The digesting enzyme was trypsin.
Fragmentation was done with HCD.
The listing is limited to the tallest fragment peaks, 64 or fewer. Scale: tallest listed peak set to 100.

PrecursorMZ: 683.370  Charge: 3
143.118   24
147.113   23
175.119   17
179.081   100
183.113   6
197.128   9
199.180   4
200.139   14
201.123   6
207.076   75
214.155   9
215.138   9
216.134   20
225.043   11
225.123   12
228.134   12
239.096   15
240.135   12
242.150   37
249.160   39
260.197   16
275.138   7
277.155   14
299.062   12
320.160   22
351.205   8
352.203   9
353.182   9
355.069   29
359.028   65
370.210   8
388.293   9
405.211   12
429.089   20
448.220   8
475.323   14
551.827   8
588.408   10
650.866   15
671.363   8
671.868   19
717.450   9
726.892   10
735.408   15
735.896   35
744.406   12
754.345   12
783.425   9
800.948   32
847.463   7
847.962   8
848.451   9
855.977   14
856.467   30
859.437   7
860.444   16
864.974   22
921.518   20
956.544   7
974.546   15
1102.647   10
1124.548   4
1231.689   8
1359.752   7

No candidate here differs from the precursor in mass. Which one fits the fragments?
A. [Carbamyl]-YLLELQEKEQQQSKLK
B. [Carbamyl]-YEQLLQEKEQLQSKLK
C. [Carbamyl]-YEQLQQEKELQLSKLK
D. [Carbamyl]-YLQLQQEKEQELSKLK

Option D.

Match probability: 99%
What each peak is:
ion	m/z
y(1)	147.113
a(1)	179.081
int(LS-H2O)	183.113
int(LS)	201.123
b(1)	207.076
int(LQ-CO)	214.155
int(SK)	216.134
int(LQ)	242.150
y(2)	260.197
b(2)	320.160
int(QLQ)	370.210
y(3)	388.293
b(3)	448.220
y(4)	475.323
y(9) 2+	551.827
y(5)	588.408
y(11)-NH3 2+	671.868
y(6)	717.450
y(12)-H2O 2+	735.408
y(12)-NH3 2+	735.896
y(12) 2+	744.406
y(13) 2+	800.948
y(14)-H2O 2+	855.977
y(14)-NH3 2+	856.467
y(14) 2+	864.974
y(15) 2+	921.518
y(8)-H2O	956.544
y(8)	974.546
y(9)	1102.647
y(10)	1231.689
y(11)	1359.752